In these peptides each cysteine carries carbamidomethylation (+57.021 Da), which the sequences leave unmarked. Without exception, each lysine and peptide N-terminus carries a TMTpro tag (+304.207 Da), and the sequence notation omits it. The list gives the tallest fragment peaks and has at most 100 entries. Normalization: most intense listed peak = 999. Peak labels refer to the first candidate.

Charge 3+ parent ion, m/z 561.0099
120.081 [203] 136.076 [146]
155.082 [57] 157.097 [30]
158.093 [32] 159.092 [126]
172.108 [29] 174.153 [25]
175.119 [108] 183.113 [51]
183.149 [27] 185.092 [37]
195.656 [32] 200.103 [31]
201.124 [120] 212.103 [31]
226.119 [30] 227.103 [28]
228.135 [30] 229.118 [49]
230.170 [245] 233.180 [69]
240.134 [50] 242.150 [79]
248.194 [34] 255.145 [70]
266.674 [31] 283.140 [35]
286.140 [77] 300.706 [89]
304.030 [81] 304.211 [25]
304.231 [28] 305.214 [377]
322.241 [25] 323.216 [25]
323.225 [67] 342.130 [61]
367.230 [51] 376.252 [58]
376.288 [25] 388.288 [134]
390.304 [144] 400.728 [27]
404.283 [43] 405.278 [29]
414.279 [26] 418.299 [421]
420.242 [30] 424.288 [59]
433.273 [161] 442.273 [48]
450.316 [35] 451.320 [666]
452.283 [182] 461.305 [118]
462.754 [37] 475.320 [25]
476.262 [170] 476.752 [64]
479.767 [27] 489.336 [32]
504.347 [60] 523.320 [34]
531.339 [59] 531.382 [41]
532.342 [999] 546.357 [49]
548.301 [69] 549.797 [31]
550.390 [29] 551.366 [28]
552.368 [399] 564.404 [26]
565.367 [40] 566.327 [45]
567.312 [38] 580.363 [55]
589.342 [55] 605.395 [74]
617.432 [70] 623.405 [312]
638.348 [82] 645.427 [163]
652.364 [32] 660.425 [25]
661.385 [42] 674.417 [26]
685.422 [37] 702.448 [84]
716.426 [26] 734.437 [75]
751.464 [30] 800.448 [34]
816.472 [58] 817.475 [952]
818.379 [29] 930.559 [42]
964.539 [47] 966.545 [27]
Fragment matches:
451.320  y1 +K
552.368  y2 +T
623.405  y3 +A
751.464  y4 +Q
418.299  b1 +L
532.342  b2 +N
645.427  b3 +I
702.448  b4 +G
817.475  b5 +D
930.559  b6 +L
605.395  y3-H2O
734.437  y4-NH3
367.230  y4-H2O^2
685.422  b4-NH3
800.448  b5-NH3
390.304  a1
504.347  a2
617.432  a3
172.108  int. QA-CO
200.103  int. QA
201.124  int. DL-CO
228.135  int. NI
229.118  int. DL
242.150  int. LQ
286.140  int. IGD
305.214  whole tag
Candidate: LNIGDLQATK (99%)
Mods: only the fixed ones
Precursor mass error: +0.7 ppm
Backbone bonds with an ion: 9 of 9
Protein match: 26S proteasome non-ATPase regulatory subunit 13 (Psmd13, B0BN93)
Position in protein: 123-132
Organism: Rattus norvegicus

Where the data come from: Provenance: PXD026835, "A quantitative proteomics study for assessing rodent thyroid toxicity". Source organism: Rattus norvegicus. Sample conditions: strain: Wistar (RjHan:WI), male; material: liver; fraction: 1. enzyme=trypsin. These are HCD spectra acquired on Q Exactive HF.